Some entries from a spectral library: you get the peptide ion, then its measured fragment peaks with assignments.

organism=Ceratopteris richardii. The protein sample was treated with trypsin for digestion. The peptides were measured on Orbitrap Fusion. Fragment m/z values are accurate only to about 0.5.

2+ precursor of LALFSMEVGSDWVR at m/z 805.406
1314.39:154
1312.73:171 = y11
1282.81:152
1168.72:132
1165.69:114 = y10
1158.76:165
1133.65:176
1126.18:205
1093.82:121
1081.07:180
1079.78:221
1078.58:229 = y9
1073.76:122
1071.25:176
1065.42:243
1062.37:175
1059.92:168
1058.92:235
1043.07:168
1039.39:106
1036.00:249
1014.51:127
1012.35:111
991.56:171
978.44:125
965.63:132
962.95:284
960.02:133
958.73:276
948.73:487 = b9
947.77:188
942.62:253
900.03:293
892.52:233
891.53:244 = b8
879.72:135
878.33:218
877.55:271
859.41:109
857.40:305
850.29:162
822.45:218
819.50:207 = y7+i
818.42:444 = y7
796.41:758 = prec-H2O(2+)
795.35:336
794.20:479
793.58:163
788.50:438
787.74:864
778.50:192
776.31:167
768.89:177
762.63:124
761.27:125
760.57:211
756.72:110
748.27:144
747.38:113
733.40:116
731.89:168
730.55:237
729.82:113
724.18:131
722.24:244
720.15:240 = y6+i
719.33:1000 = y6
717.30:107
715.69:268
714.09:194
706.32:135
698.57:403
671.41:244
663.43:609 = b6
662.29:437 = y5
657.23:126
647.37:213
641.08:152
632.41:389
625.24:109
620.12:166
602.11:124
596.34:167
545.84:149
544.28:349
532.28:115 = b5
526.58:282
522.12:138
520.03:122
516.27:296
508.09:146
499.21:129
481.15:145
477.28:183
470.57:151
460.12:148
459.21:154
433.21:230
414.84:207
395.34:128
Reliability: 0.99

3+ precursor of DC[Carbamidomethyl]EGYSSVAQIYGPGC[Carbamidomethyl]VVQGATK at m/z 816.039
1431.20:81 = b13+i
1430.28:104 = b13
1374.28:96
1237.54:125
1236.38:104 = y12
1211.28:187 = b11+i
1210.29:300 = b11
1137.56:99
1099.95:199 = b21(2+)
1098.17:70 = b10+i
1097.14:143 = b10
1096.15:66
1091.73:66
1085.76:71 = y21(2+)
1079.15:76
1074.49:159 = y11+i
1073.37:342 = y11
1050.95:67
1023.76:83
1017.38:219 = y10+i
1016.43:296 = y10
1015.33:66
992.49:89
961.35:82
919.61:99
912.27:142
911.45:188 = y18(2+)
910.21:76
908.20:76
880.13:64 = b8-H2O
868.22:95 = y17(2+)
863.40:79
862.13:76 = y8
843.36:72
806.63:129
804.81:90
804.01:161
802.86:142
800.48:65
799.22:125
798.23:1000
797.33:624
796.07:100
795.28:73
793.84:77
792.10:163
789.20:109
788.02:131
785.77:75
782.73:97
780.81:78
780.05:260
779.13:133
775.88:88
774.99:376 = y15(2+)
772.97:80
771.19:84
759.21:67
755.04:112
752.19:83
741.32:129
740.09:66
739.36:95 = y14(2+)
735.17:158
731.64:87
720.40:118
719.16:83
715.76:193 = b13(2+)
715.04:112
712.38:72
703.42:87
701.80:79
692.20:71
684.18:106
678.16:67 = b12-H2O(2+)
675.43:196 = y13(2+)
671.48:105
667.21:64
666.26:112
665.23:92
662.26:74
660.37:106
659.35:135
658.53:233
657.75:636
647.07:66
643.59:109
625.01:122 = b5
621.16:74
618.84:242 = y12(2+)
615.14:75
614.15:79
606.08:162
550.48:64
537.36:224 = y11(2+)
508.62:149 = y10(2+)
504.13:122 = y5
376.16:79 = y4
355.92:86
355.04:95
Reliability: 0.99